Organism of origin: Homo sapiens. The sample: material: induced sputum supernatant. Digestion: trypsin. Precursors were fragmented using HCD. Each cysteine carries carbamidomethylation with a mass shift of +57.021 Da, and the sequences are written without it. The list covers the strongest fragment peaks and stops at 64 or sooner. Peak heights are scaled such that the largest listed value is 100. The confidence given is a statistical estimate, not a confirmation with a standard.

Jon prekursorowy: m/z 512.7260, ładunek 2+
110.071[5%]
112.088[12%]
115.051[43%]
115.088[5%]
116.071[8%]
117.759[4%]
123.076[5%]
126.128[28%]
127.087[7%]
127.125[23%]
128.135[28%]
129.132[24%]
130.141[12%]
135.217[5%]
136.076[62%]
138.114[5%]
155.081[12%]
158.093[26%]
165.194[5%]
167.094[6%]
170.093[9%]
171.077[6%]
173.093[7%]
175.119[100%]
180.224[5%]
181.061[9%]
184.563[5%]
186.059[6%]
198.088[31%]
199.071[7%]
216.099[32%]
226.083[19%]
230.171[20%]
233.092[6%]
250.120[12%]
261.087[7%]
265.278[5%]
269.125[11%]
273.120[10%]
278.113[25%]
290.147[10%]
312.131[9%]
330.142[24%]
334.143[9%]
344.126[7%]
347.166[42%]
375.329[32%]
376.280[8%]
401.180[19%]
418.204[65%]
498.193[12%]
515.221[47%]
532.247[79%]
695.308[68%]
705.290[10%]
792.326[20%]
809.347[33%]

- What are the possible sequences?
  #1 [Carbamyl]-ATNYNAGDR | 99%

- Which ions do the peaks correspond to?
  - imm(R-NH3), 112.088
- b1, 115.051
- imm(Y), 136.076
- y1-NH3, 158.093
- y1, 175.119
- b2-H2O, 198.088
- b2, 216.099
- internal NY-CO, 250.120
- y2-NH3, 273.120
- internal NY, 278.113
- y2, 290.147
- b3-H2O, 312.131
- b3, 330.142
- y3, 347.166
- y4-NH3, 401.180
- y4, 418.204
- y5-NH3, 515.221
- y5, 532.247
- y6, 695.308
- y7-NH3, 792.326
- y7, 809.347